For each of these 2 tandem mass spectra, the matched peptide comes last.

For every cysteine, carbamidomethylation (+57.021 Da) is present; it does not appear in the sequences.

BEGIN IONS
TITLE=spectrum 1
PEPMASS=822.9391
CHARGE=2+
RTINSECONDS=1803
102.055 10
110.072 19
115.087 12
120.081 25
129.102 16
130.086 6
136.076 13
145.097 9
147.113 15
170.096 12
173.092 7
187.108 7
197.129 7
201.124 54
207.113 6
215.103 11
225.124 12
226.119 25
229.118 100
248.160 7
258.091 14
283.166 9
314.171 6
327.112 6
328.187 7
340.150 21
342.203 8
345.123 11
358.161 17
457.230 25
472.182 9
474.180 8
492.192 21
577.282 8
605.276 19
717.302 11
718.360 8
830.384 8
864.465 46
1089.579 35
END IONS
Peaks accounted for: 147.113: y1 +K, 864.465: y7, 1089.579: y9 +PQ, 229.118: b2 +VE, 342.203: b3 +L, 457.230: b4 +D, 129.102: y1-H2O, 130.086: y1-NH3, 201.124: a2, 187.108: DV-CO internal, 197.129: VP internal, 215.103: DV internal, 226.119: PQ internal, 258.091: PC internal, 327.112: PCS-H2O internal, 328.187: LDV internal, 340.150: ELD-H2O internal, 345.123: PCS internal, 358.161: ELD internal, 492.192: PCSF internal, 605.276: PCSFI internal, 717.302: PQPCSF internal, 718.360: PCSFIL internal, 102.055: immonium E, 120.081: immonium F
Proposed peptides:
* VELDVPQPCSFILK: 0.90
Backbone bonds with an ion: 6 of 13 | Species: Equus caballus | Precursor neutral mass: 1643.864 Da

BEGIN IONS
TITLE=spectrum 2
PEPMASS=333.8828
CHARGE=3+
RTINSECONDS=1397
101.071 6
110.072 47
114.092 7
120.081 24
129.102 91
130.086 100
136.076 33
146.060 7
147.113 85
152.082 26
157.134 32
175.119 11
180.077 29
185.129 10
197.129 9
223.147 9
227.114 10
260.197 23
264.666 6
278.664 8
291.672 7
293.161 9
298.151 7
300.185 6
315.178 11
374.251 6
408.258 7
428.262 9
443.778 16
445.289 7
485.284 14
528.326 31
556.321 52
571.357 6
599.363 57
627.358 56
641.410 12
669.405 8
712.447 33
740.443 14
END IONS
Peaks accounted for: 147.113: y1 +K, 260.197: y2 +L, 408.258: y7++, 443.778: y8++ +A, 185.129: b2 +LA, 428.262: b4 +SR, 669.405: b6 +LQ, 740.443: b7 +A, 129.102: y1-H2O, 130.086: y1-NH3, 157.134: a2, 641.410: a6, 712.447: a7, 315.178: ASR internal, 485.284: SRLQ internal, 101.071: immonium Q
Proposed peptides:
* LASRLQALK: 0.99
Backbone bonds with an ion: 6 of 8 | Species: Equus caballus | Precursor neutral mass: 998.627 Da

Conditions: Sample organism: Equus caballus. Recorded for this sample: material: synovial fluid; extract: ProteoMiner depleted. Proteins were cut into peptides with trypsin. Analysis was carried out on Q Exactive.